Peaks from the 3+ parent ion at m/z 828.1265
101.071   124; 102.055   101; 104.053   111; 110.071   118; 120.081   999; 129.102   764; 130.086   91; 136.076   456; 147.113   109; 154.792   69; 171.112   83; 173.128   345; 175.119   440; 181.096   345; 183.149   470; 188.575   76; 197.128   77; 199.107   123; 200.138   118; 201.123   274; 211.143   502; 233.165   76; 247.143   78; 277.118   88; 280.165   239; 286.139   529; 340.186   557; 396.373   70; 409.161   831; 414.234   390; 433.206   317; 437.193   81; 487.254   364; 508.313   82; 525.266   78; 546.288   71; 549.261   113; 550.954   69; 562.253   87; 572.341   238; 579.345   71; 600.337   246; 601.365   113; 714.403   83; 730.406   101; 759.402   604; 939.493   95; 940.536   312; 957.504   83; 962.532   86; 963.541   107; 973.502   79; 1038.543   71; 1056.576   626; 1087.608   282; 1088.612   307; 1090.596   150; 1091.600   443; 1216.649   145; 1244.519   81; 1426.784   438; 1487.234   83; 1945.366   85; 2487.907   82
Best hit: KDYAAPIPTVPLEFLPEEIALR, 99%
Modified residues: none
Formula: C117H184N26O33
Calculated monoisotopic mass: 2481.3519 Da
Precursor error: +2.3 ppm
Explained intensity: 46%
Backbone bonds with an ion: 11 of 21
Protein match: Helicase ARIP4 (RAD54L2, Q9Y4B4)
Protein positions: 145-166
Organism: Homo sapiens
Peak labels:
175.119 → y1
601.365 → y5
730.406 → y6
414.234 → y7^2
940.536 → y8
1087.608 → y9
1216.649 → y10
1426.784 → y12
549.261 → b5
759.402 → b7
957.504 → b9
1056.576 → b10
939.493 → b9-H2O
1038.543 → b10-H2O
340.186 → int(PLE)
487.254 → int(PLEF)
508.313 → int(PIPTV)
600.337 → int(PLEFL)
102.055 → Imm-E
120.081 → Imm-F
136.076 → Imm-Y
1088.612 → y9+i

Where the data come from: Material from Homo sapiens was analysed. Conditions of this sample: method: strong cation exchange fractionation; extract: strong cation exchange peptide fraction; fraction: SCX fraction 5. The proteins had been digested by trypsin. Tandem mass spectra were obtained by HCD.